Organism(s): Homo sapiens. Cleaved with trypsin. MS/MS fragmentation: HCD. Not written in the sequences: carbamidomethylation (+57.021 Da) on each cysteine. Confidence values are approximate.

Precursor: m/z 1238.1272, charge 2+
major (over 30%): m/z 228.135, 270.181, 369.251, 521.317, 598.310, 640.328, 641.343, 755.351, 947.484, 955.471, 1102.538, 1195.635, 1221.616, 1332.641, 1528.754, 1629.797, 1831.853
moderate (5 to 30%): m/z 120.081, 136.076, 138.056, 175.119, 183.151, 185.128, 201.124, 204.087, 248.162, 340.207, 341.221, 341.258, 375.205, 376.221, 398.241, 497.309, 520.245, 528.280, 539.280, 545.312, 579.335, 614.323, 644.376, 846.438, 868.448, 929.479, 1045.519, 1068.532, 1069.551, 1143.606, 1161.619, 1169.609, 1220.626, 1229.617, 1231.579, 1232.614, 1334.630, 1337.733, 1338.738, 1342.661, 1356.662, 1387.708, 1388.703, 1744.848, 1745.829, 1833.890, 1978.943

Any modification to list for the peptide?
Yes, as follows: deamidation on N17.

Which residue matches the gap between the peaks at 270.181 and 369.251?
Observed difference: 99.070. Matching residue: valine (V). Residue mass: 99.068.

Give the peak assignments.
248.162 y2 +TK
376.221 y3 +Q
539.280 y4 +Y
640.328 y5 +T
755.351 y6 +N(deam)
868.448 y7 +L
955.471 y8 +S
1102.538 y9 +F
1231.579 y10 +E
1332.641 y11 +T
1528.754 y13 +PV
1629.797 y14 +T
1744.848 y15 +D
1831.853 y16 +S
1978.943 y17 +F
270.181 b3 +VGL
369.251 b4 +V
497.309 b5 +Q
644.376 b6 +F
846.438 b8 +SD
947.484 b9 +T
1143.606 b11 +PV
929.479 b9-H2O
1356.662 b13-NH3
341.258 a4
1229.617 prec-NH3 2+
201.124 internal VT
228.135 internal VQ
341.221 internal LVQ
375.205 internal VQF
398.241 internal GLVQ
120.081 immonium F
136.076 immonium Y

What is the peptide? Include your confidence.
1) VGLVQFSDTPVTEFSLN(deam)TYQTK (prob. 0.99)

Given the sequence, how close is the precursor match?
The calculated m/z equals 1238.1181; accordingly, the error equals +7.3 ppm.

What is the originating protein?
Collagen alpha-3(VI) chain (COL6A3, P12111), residues 678 to 699.

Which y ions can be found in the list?
y2, y3, y4, y5, y6, y7, y8, y9, y10, y11, y13, y14, y15, y16 and y17.